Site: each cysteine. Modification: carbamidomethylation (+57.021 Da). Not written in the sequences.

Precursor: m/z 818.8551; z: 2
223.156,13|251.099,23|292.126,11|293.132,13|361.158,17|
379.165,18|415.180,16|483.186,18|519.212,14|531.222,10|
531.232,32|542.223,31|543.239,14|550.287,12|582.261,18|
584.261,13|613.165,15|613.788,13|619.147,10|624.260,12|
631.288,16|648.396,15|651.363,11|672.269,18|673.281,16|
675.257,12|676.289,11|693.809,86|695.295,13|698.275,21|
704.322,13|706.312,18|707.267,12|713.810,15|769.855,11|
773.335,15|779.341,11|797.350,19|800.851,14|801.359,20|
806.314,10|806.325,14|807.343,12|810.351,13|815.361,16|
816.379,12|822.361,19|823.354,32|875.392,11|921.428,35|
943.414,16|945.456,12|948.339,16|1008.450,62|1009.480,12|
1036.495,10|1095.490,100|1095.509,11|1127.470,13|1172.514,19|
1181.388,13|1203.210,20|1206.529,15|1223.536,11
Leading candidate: SYYQSSVQYLY(+79.97)R
Confidence: medium
Close rivals: SYYQSSVQY(+79.97)LYR (very low)
The doubt is over which residue is modified.
From protein: Dynein axonemal assembly factor 5 (DNAAF5, Q86Y56)
Protein positions: 781-792
Protein's organism: Homo sapiens
Measured neutral mass: 1635.696 Da
Fragment matches, taking the likeliest candidate: 251.099: b2, 531.232: y3, 542.223: b4, 676.289: y4-H2O, 693.809: y10^2, 698.275: b6-H2O, 769.855: prec-H3PO4^2, 797.350: b7-H2O, 810.351: prec-NH3^2, 815.361: b7, 822.361: y5, 921.428: y6, 943.414: b8, 1008.450: y7, 1095.490: y8, 1206.529: y9-NH3, 1223.536: y9

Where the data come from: Sample species: Homo sapiens. Recorded for this sample: strain: HEK293T; material: cell lysate; extract: TiO2 phosphopeptide enrichment. The protease here was trypsin.